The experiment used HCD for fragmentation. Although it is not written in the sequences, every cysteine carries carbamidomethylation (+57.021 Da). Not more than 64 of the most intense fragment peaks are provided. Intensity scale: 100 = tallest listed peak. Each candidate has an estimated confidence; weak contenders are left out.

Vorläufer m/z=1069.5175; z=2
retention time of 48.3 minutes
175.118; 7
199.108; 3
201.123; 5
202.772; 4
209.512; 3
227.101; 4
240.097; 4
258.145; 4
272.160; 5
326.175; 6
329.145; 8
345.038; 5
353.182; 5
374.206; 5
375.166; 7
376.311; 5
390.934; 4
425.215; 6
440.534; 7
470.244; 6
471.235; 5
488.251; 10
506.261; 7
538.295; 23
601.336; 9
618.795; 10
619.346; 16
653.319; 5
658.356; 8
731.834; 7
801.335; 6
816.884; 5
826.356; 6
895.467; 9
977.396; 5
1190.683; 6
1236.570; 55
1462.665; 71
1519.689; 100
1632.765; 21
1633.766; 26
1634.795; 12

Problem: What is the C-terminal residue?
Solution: Arginine [R].

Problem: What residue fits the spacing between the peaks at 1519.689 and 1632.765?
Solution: A gap of 113.076 fits leucine or isoleucine (L/I), residue mass 113.084.

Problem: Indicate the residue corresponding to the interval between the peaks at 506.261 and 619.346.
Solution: The difference is 113.085, which corresponds to leucine or isoleucine (L/I), residue mass 113.084.

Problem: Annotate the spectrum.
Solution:
1519.69 y13
1462.67 y12
1236.57 y10
1633.77 y14 isotope
538.30 y4
1632.77 y14
619.35 b6
618.80 y10 2+
488.25 b5-H2O
895.47 y7
601.34 b6-H2O
658.36 b7-H2O
175.12 y1
506.26 b5
731.83 y12 2+
425.22 y3
816.88 y14 2+
653.32 y5
201.12 internal LS
272.16 b3
227.10 internal PE
258.15 internal GLS
199.11 internal PE-CO

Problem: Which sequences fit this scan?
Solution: TGLSFLGPEPEDLEDLYSR 99%

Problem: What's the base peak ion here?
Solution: The annotation at m/z 1519.689 is y13, which stands for the last 13 residues (GPEPEDLEDLYSR), charge 1+.

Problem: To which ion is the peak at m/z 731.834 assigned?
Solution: The ion y12 2+ accounts for m/z 731.834: the last 12 residues (PEPEDLEDLYSR), charge 2+.